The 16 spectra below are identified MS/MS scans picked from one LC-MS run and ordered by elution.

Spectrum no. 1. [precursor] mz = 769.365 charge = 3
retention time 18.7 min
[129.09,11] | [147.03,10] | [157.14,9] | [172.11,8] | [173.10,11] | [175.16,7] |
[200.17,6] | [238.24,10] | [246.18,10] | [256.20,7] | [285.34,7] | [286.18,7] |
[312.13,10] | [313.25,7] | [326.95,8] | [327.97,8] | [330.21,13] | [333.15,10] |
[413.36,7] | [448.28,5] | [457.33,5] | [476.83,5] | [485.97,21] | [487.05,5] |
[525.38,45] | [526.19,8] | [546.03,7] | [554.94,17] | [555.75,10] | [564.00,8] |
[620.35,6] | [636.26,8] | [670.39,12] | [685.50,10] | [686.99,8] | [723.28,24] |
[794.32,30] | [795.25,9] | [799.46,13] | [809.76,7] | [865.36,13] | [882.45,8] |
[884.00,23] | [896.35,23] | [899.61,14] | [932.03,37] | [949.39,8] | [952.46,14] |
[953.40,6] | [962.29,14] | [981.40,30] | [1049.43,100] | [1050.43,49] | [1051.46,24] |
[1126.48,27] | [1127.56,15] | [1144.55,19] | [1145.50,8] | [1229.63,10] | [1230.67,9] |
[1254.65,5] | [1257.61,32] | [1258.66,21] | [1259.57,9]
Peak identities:
mz,ion
129.09,a1
157.14,y1-H2O
175.16,y1
246.18,y2
457.33,b8++
485.97,b9++
525.38,y11++
564.00,b11-H2O++
620.35,b12-H2O++
636.26,y6
670.39,b6
723.28,y7
794.32,y8
795.25,y8 isotope
799.46,b7
809.76,y17-H2O++
865.36,y9
896.35,b8-NH3
952.46,y10
962.29,y20++
1049.43,y11
1050.43,y11 isotope
1126.48,b11-H2O
1127.56,b11-H2O isotope
1144.55,b11
1145.50,b11 isotope
1257.61,b12
1258.66,b12 isotope
Peptide call: RLNQSAENGSSLPSAASSCAEAR 90%
Taxon: Homo sapiens
Neutral mass: 2305.073 Da

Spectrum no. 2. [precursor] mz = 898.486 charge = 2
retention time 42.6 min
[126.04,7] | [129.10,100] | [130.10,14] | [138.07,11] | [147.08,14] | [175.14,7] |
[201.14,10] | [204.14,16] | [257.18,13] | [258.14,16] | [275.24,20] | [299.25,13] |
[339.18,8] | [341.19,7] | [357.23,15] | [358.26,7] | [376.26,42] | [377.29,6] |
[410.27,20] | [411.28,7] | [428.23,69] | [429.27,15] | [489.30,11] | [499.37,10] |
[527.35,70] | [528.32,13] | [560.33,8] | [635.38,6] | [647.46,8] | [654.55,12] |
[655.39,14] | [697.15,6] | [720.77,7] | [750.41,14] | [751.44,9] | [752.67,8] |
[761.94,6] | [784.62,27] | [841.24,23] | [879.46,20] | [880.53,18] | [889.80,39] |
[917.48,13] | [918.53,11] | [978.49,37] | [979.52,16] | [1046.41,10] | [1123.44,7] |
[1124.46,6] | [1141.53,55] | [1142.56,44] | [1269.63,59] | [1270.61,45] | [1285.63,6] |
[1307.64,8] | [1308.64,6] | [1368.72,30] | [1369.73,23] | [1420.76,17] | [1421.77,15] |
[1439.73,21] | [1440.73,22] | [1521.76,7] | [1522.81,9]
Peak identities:
mz,ion
129.10,y1-H2O
147.08,y1
201.14,a2
257.18,y2-H2O
258.14,y2-NH3
275.24,y2
339.18,b3-H2O
357.23,b3
376.26,y3
377.29,y3 isotope
410.27,b4-H2O
428.23,b4
429.27,b4 isotope
489.30,y4
499.37,a5
527.35,b5
528.32,b5 isotope
560.33,y5
635.38,y11++
647.46,y6
654.55,b12++
655.39,b6
750.41,y7
751.44,y7 isotope
784.62,y14++
841.24,y15++
879.46,y8
889.80,precursor-H2O++
917.48,b8
978.49,y9
979.52,y9 isotope
1123.44,y10-H2O
1141.53,y10
1142.56,y10 isotope
1269.63,y11
1270.61,y11 isotope
1307.64,b12
1308.64,b12 isotope
1368.72,y12
1369.73,y12 isotope
1420.76,b13
1439.73,y13
1440.73,y13 isotope
1521.76,b14
Peptide call: DLKAVKYVECSALTQK 90%
Taxon: Homo sapiens
Neutral mass: 1794.957 Da

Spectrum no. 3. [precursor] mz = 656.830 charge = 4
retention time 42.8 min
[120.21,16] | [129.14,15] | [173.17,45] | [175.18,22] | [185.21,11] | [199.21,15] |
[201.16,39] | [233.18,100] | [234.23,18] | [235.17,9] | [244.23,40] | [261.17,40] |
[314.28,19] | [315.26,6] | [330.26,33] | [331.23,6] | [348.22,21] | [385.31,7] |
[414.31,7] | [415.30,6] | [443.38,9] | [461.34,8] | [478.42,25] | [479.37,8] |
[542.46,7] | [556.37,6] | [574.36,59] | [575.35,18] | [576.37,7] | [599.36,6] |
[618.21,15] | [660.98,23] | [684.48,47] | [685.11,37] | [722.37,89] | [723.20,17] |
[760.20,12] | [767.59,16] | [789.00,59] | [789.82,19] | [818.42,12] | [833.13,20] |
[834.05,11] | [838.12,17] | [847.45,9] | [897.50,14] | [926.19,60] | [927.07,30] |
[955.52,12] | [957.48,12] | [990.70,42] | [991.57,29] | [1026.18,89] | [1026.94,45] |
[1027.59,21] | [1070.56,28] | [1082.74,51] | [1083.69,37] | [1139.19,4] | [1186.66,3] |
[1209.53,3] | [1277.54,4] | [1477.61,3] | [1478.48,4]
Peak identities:
mz,ion
120.21,imm. F
175.18,y1
233.18,a2
261.17,b2
330.26,b3-H2O
348.22,b3
443.38,b4-H2O
461.34,b4
478.42,y8++
542.46,y9++
574.36,y5 or b5
660.98,y17+++
684.48,y18+++ or b18+++
722.37,y19+++
767.59,y13++
789.00,y21+++
818.42,y7
833.13,y14++
838.12,y22+++
897.50,y15++
926.19,y16++
955.52,y8
990.70,y17++
1026.18,y18++ or b18++
1082.74,y19++
1139.19,y20++
Peptide call: IFSIIAEGEMHEAIKHEDPCAKR 90%
Taxon: Homo sapiens
Neutral mass: 2623.291 Da

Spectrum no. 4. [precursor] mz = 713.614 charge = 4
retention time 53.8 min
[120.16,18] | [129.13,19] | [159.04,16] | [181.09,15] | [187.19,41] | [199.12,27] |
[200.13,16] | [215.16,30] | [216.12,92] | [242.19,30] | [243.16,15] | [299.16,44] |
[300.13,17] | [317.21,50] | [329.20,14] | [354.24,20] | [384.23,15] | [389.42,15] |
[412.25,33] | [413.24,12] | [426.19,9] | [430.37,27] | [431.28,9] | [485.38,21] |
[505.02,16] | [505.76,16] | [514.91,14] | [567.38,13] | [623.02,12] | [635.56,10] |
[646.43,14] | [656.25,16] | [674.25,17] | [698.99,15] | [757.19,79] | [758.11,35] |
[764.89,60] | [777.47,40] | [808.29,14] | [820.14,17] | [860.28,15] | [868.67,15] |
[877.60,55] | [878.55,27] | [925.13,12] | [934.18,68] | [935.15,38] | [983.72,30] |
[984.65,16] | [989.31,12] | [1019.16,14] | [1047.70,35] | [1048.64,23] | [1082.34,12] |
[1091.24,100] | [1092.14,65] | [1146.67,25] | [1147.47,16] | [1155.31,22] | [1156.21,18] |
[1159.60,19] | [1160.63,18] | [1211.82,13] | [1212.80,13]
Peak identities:
mz,ion
199.12,b2-NH3
216.12,b2
299.16,y3-H2O or b3-H2O
317.21,y3 or b3
389.42,y7++
412.25,y4-H2O or b4-H2O
430.37,y4
431.28,y4 isotope
567.38,y5
623.02,y17+++
646.43,y12++
656.25,y18+++
698.99,y20+++
777.47,y7
808.29,y23+++ or b23+++
820.14,y15++
877.60,y16++
878.55,y8
925.13,y17-H2O++
934.18,y17++
983.72,y18++
1019.16,y19++
1047.70,y20++
1091.24,y21++
1155.31,y22++
1211.82,y23++ or b23++
Peptide call: SQTIIQSGAVIDCEDKNGNTPLHIAAR 90%
Taxon: Homo sapiens
Neutral mass: 2850.427 Da

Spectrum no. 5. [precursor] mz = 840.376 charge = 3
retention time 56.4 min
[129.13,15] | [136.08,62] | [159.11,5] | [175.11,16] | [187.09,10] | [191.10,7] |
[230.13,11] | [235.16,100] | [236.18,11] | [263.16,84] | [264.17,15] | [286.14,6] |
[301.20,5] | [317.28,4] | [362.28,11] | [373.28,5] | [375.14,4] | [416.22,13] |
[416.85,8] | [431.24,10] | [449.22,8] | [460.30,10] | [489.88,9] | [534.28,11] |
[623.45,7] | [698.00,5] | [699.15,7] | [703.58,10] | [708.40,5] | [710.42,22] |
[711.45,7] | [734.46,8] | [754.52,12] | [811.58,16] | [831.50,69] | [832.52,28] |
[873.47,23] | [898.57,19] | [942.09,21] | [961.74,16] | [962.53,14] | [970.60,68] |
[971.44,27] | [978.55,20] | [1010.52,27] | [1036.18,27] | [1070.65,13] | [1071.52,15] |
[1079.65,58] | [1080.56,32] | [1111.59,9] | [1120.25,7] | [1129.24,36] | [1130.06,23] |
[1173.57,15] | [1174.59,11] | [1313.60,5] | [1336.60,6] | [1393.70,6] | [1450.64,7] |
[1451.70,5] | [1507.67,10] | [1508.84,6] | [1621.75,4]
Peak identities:
mz,ion
136.08,imm. Y
175.11,y1
187.09,y3++
235.16,a2
263.16,b2
362.28,b3
373.28,y3
431.24,b4-H2O
449.22,b4
460.30,y4
623.45,y5
710.42,y6
711.45,y6 isotope
754.52,y13++
811.58,y14++
873.47,y7
898.57,y16++
942.09,y17++
970.60,y18++
1010.52,y8
1036.18,y19++
1070.65,y20-H2O++
1079.65,y20++
1120.25,y21-H2O++
1129.24,y21++
1173.57,y9
1174.59,y9 isotope
1336.60,y10
1393.70,y11
1450.64,y12
1451.70,y12 isotope
1507.67,y13
1508.84,y13 isotope
1621.75,y14
Peptide call: YVVSMGSCANGGGYYHYSYSVVR 90%
Taxon: Homo sapiens
Neutral mass: 2518.106 Da

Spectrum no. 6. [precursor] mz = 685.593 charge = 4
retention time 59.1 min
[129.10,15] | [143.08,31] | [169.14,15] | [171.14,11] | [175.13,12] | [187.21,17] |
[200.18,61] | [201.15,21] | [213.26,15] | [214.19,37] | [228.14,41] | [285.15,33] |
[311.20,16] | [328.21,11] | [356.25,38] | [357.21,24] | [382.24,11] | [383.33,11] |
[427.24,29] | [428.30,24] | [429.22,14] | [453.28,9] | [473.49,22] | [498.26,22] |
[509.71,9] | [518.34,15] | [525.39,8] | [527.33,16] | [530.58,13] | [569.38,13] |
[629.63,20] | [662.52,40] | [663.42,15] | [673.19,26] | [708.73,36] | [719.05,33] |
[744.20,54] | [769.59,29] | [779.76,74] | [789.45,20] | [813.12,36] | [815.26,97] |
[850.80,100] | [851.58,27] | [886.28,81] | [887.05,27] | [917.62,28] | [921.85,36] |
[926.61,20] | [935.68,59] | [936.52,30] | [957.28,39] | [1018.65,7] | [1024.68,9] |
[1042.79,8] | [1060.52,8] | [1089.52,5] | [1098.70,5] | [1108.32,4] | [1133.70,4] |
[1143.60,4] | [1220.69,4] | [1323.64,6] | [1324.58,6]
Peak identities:
mz,ion
175.13,y1
200.18,a2
228.14,b2
509.71,y9++
518.34,y4
527.33,b5
662.52,y12++
708.73,b14++
719.05,y13++
769.59,y14++
789.45,y7
813.12,y15++
926.61,y18-H2O++
935.68,y18++
1018.65,y9
1042.79,y20++
1133.70,y10
1220.69,y11
1323.64,y12
1324.58,y12 isotope
Peptide call: NLEAVETLGSTSTICSDKTGTLTQNR 90%
Neutral mass: 2738.343 Da

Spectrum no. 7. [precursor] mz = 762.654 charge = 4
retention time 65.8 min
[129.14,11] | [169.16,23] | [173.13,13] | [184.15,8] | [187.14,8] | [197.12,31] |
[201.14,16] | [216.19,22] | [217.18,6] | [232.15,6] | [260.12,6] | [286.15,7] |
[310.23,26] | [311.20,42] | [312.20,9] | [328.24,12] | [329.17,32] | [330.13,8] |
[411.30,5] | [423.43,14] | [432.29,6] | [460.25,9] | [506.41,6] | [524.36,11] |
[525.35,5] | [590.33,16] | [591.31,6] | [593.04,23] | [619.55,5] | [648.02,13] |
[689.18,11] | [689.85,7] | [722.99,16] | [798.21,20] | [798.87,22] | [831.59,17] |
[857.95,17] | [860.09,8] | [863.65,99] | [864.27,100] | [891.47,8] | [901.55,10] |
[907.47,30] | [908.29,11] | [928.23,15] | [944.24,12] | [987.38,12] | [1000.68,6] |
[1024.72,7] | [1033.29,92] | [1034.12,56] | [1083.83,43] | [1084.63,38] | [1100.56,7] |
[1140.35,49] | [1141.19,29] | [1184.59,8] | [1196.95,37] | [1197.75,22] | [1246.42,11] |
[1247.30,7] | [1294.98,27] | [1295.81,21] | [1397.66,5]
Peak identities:
mz,ion
173.13,a2
201.14,b2
286.15,y2-NH3
311.20,b3-H2O
329.17,b3
432.29,a4
460.25,b4
524.36,y13+++
590.33,y5
591.31,y5 isotope
593.04,y10++
689.18,y17+++
722.99,y18+++
798.21,y20+++
863.65,y22+++
907.47,y23+++
928.23,y15++
1033.29,y17++
1083.83,y18++
1140.35,y19++
1184.59,y10
1196.95,y20++
1246.42,y21++
1294.98,y22++
Peptide call: ISQMPVILTPLHFDRDPLQKQPSCQR 90%
Taxon: Homo sapiens
Neutral mass: 3046.587 Da

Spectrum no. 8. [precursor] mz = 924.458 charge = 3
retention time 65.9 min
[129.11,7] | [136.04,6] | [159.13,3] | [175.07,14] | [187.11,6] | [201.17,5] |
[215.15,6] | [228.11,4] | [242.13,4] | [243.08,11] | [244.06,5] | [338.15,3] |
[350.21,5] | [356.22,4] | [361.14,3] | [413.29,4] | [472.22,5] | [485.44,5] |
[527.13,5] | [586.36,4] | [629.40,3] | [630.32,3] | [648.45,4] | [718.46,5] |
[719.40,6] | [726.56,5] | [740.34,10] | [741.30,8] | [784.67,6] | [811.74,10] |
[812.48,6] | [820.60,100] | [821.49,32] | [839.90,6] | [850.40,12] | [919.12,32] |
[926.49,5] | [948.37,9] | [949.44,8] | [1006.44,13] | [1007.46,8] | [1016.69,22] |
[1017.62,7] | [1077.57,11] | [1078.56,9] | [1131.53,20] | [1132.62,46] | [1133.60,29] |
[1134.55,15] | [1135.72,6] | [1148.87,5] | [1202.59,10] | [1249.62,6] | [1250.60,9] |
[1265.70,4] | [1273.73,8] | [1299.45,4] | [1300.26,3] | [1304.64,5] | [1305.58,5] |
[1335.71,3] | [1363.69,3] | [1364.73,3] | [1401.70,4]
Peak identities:
mz,ion
136.04,imm. Y
175.07,y1
201.17,y3++
472.22,y4
740.34,b6
820.60,b14++
1016.69,y18++
1131.53,b9-H2O
1132.62,y10
1133.60,y10 isotope
Peptide call: KGYFEDRRPSANCDPFSVTEALIR 90%
Taxon: Homo sapiens
Neutral mass: 2770.352 Da

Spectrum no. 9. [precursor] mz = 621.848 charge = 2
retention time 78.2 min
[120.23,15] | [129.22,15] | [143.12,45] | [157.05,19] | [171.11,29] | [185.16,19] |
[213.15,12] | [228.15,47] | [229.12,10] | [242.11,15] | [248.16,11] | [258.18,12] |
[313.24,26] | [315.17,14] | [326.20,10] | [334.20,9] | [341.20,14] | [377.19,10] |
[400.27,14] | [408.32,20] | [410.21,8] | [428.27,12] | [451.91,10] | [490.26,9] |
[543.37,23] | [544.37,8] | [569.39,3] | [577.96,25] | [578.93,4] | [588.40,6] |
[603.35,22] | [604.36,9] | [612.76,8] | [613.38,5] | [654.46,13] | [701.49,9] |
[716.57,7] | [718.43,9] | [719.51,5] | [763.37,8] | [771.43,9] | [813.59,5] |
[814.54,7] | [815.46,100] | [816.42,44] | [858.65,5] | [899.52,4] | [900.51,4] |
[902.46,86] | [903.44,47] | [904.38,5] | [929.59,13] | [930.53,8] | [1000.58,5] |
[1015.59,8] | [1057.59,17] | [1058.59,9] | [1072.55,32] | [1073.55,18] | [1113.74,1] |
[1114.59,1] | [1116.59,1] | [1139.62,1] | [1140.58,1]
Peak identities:
mz,ion
143.12,a2
157.05,y1-H2O
171.11,b2
228.15,b3
313.24,a4
341.20,b4
377.19,y3
400.27,a5
408.32,y7++
410.21,b5-H2O
428.27,b5
451.91,y8++
490.26,y4
603.35,y5
604.36,y5 isotope
612.76,precursor-H2O++
718.43,y6
719.51,y6 isotope
815.46,y7
816.42,y7 isotope
902.46,y8
903.44,y8 isotope
1015.59,y9
1072.55,y10
1073.55,y10 isotope
Peptide call: GLGLSPDLIVCR 90%
Taxon: Homo sapiens
Neutral mass: 1241.681 Da

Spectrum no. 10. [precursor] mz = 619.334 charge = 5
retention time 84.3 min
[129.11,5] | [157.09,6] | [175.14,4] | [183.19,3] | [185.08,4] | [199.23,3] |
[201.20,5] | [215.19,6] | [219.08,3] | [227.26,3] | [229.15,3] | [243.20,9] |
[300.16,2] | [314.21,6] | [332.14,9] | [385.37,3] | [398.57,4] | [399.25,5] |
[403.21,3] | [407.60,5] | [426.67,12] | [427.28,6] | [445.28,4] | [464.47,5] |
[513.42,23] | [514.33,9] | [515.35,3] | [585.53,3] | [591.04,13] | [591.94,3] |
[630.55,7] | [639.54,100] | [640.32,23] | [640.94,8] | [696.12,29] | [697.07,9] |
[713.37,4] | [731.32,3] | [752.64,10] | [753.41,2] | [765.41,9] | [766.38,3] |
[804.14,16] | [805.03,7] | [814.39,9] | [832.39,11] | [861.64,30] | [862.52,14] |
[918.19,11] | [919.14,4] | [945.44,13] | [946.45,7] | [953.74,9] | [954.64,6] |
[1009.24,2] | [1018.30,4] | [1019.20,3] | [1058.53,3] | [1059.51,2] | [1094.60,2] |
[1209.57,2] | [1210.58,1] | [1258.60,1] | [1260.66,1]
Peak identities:
mz,ion
157.09,y1-H2O
175.14,y1
385.37,y3
513.42,y4
514.33,y4 isotope
591.04,y10++
639.54,y11++
696.12,y12++
713.37,b8-H2O
731.32,b8
752.64,y13++
804.14,y14++
814.39,b9-H2O
832.39,b9
861.64,y15++
918.19,y16++
945.44,b10
946.45,b10 isotope
953.74,y17++
1018.30,y18++
1058.53,b11
1059.51,b11 isotope
1258.60,b13
Peptide call: KDGNASGTTLLEALDCILPPTRPTDKPLR 90%
Neutral mass: 3091.634 Da

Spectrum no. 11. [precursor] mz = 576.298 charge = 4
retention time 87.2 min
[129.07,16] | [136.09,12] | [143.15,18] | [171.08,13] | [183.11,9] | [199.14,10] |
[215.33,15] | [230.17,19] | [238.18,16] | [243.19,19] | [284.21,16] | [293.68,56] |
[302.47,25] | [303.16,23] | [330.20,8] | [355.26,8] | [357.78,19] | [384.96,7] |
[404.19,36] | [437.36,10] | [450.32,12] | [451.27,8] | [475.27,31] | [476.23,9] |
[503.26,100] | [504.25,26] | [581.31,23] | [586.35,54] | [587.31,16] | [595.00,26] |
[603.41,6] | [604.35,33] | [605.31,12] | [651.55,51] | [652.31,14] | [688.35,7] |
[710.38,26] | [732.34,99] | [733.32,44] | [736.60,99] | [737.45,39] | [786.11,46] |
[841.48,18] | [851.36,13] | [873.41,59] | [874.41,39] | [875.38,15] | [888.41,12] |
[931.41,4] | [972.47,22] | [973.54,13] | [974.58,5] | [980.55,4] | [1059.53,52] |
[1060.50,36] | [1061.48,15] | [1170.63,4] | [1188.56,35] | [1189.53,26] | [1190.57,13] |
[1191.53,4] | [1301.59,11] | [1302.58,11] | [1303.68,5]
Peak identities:
mz,ion
129.07,a1 or y1-H2O
136.09,imm. Y
284.21,b3-NH3
303.16,y2
404.19,b4
437.36,y6++
450.32,y3
475.27,a5
503.26,b5
504.25,b5 isotope
581.31,y4
586.35,b6-H2O
587.31,b6-H2O isotope
604.35,b6
605.31,b6 isotope
651.55,y10++
710.38,y5
732.34,b7
733.32,b7 isotope
736.60,y12++
786.11,y13++
873.41,y6
874.41,y6 isotope
888.41,b9
972.47,y7
973.54,y7 isotope
1059.53,y8
1060.50,y8 isotope
1170.63,y9-H2O
1188.56,y9
1189.53,y9 isotope
1301.59,y10
1302.58,y10 isotope
Peptide call: RGSCVTQVGLLESVYEMFRK 90%
Taxon: Homo sapiens
Neutral mass: 2301.163 Da

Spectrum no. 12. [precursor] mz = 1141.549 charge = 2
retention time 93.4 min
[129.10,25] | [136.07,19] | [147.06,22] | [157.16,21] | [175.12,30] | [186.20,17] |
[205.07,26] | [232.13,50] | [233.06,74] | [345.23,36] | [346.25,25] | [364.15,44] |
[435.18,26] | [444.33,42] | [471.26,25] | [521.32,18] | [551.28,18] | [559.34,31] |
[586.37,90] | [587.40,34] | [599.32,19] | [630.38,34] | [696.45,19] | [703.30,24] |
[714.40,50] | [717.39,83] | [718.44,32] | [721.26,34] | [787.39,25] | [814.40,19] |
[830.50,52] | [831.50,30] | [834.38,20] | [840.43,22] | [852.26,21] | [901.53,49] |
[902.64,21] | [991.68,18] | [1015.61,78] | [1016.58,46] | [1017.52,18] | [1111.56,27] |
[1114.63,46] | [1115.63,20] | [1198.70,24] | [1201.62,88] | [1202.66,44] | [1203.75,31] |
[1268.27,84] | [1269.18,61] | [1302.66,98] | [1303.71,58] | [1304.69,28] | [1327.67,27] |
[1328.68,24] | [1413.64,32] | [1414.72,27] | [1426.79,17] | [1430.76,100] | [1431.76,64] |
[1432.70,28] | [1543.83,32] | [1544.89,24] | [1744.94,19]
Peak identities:
mz,ion
157.16,y1-H2O
175.12,y1
205.07,a2
232.13,y2
233.06,b2
345.23,y3
364.15,b3
435.18,b4
444.33,y4
559.34,y5
630.38,y6
717.39,y7
718.44,y7 isotope
721.26,b8-H2O
830.50,y8
831.50,y8 isotope
834.38,b9-H2O
852.26,b9
901.53,y9
902.64,y9 isotope
1015.61,y10
1016.58,y10 isotope
1114.63,y11
1115.63,y11 isotope
1201.62,y12
1202.66,y12 isotope
1302.66,y13
1303.71,y13 isotope
1430.76,y14
1431.76,y14 isotope
1543.83,y15
1544.89,y15 isotope
1744.94,y18
Peptide call: TMMACGGSIQTSVNALSADVLGR 90%
Taxon: Homo sapiens
Neutral mass: 2281.083 Da

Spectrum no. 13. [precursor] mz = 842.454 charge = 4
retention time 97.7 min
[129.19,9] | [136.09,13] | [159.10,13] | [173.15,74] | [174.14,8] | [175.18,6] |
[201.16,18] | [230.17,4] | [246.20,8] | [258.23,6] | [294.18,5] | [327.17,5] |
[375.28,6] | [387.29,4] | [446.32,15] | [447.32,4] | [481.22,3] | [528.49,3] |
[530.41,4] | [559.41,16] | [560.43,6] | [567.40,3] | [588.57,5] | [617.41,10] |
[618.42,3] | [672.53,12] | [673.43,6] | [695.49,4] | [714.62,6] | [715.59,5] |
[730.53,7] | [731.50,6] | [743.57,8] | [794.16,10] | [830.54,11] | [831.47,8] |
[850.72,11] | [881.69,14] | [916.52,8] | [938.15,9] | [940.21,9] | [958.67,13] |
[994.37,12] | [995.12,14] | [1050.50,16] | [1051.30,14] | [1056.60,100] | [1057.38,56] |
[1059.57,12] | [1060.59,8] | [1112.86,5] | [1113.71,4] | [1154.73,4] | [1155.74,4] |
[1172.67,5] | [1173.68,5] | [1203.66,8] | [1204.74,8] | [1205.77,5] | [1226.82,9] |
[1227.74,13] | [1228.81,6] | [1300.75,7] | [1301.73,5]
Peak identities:
mz,ion
136.09,imm. Y
173.15,a2
201.16,b2
230.17,a3
246.20,y2
258.23,b3
375.28,y3
387.29,b4
446.32,y4
447.32,y4 isotope
530.41,y10++
559.41,y5
560.43,y5 isotope
672.53,y6
673.43,y6 isotope
743.57,y7
794.16,y15++
830.54,y8
850.72,y16++
940.21,y26+++
958.67,y9 or y18++
994.37,y27+++
1056.60,y29+++
1059.57,y10
1060.59,y10 isotope
1172.67,y11
1173.68,y11 isotope
1203.66,b11
1300.75,y12
1301.73,y12 isotope
Peptide call: SIGEYDVLRGIFTSEIGTKQITQSALLAEAR 99%
Mods: none
Explained intensity: 58%
Cleavages seen: 17 of 30
Taxon: Homo sapiens
Neutral mass: 3365.787 Da

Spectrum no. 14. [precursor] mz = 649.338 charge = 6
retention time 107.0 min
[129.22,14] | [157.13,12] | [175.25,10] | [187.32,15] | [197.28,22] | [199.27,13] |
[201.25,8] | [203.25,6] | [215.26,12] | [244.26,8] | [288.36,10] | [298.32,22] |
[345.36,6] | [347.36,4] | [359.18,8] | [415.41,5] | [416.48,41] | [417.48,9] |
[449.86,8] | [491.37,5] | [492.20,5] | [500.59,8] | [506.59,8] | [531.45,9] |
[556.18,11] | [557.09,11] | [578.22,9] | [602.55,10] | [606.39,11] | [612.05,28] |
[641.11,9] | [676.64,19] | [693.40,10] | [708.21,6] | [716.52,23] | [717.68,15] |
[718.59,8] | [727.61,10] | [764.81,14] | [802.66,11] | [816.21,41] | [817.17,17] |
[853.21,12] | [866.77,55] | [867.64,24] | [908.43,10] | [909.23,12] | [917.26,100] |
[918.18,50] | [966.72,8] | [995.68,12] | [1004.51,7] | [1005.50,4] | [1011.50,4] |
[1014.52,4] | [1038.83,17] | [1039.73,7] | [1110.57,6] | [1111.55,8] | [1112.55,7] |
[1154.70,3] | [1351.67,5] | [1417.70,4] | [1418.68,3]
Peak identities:
mz,ion
129.22,y1-H2O
187.32,a2
197.28,b2-H2O
215.26,b2
288.36,a3
298.32,b3-H2O
415.41,y7++
416.48,y3
417.48,y3 isotope
531.45,y4
602.55,y5
708.21,y12++
716.52,y6
816.21,y14++
866.77,y15++
917.26,y16++
966.72,y17++
1014.52,y9
1038.83,y19++
1111.55,y10
1154.70,y21++
Peptide call: LTTPTYGDLNHLVSATMSGVTTCLRFPGQLNADLRK 90%
Neutral mass: 3889.984 Da

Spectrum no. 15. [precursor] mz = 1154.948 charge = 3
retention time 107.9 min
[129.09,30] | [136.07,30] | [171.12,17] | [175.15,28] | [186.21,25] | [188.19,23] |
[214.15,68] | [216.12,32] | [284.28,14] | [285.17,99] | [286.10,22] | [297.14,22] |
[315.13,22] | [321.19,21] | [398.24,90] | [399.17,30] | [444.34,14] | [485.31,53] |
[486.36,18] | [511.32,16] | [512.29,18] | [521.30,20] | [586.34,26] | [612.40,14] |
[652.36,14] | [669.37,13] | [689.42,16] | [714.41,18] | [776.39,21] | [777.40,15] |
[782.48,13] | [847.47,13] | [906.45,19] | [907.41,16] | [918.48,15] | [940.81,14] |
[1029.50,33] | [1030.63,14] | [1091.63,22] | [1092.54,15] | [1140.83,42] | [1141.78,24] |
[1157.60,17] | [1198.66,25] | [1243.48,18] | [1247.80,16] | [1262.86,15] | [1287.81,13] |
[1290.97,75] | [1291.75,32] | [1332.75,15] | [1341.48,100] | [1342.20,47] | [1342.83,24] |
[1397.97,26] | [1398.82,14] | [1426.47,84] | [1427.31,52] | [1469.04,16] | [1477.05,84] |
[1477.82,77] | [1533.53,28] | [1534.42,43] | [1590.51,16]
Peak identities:
mz,ion
136.07,imm. Y
175.15,y1
186.21,a2
214.15,b2
285.17,b3
398.24,b4
399.17,b4 isotope
444.34,y4
511.32,b5
612.40,b6
652.36,b7-NH3
669.37,b7
782.48,b8
1029.50,y9
1030.63,y9 isotope
1140.83,y20++
1157.60,y10
1290.97,y23++
1341.48,y24++
1397.97,y25++
1426.47,y26++
1477.05,y27++
1533.53,y28++
Peptide call: NVALITGITGQDGSYLAEFLLEKGYEVHGIVR 90%
Mods: none
Explained intensity: 50%
Cleavages seen: 13 of 31
Taxon: Homo sapiens
Neutral mass: 3461.822 Da

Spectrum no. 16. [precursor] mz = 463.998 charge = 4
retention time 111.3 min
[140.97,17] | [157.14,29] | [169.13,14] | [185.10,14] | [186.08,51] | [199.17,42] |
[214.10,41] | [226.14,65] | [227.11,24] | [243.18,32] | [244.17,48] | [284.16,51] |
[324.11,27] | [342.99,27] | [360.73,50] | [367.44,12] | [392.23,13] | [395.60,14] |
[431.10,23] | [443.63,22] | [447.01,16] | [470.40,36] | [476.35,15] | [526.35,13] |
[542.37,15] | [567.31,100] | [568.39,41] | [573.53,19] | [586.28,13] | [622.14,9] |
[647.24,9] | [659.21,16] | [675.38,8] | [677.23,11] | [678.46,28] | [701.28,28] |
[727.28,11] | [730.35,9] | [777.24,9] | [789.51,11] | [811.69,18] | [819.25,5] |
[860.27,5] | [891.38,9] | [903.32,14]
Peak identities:
mz,ion
186.08,a2
214.10,b2
226.14,y2-H2O
244.17,y2
284.16,y5++
470.40,y4
476.35,y9++ or b4
567.31,y5
568.39,y5 isotope
659.21,b6-NH3
789.51,b7
Peptide call: NVFDEAILAALEPPEPK 90%
Mods: none
Explained intensity: 44%
Cleavages seen: 5 of 16
Taxon: Homo sapiens
Neutral mass: 1851.963 Da

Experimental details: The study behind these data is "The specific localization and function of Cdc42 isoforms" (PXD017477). organism=Homo sapiens. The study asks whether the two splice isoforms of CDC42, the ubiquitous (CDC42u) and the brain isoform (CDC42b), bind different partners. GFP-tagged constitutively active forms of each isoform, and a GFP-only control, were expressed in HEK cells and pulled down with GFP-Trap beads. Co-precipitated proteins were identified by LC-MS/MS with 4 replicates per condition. Experimental condition: strain: HEK; material: cell lysate; extract: GFP-Trap immunoprecipitation, on-bead trypsin/LysC digest; time: 2 days after transfection. The sample was digested using trypsin. For these measurements the instrument was Orbitrap Fusion and fragmentation was done by HCD. Fragments were measured at unit resolution, so match them within 0.5 m/z.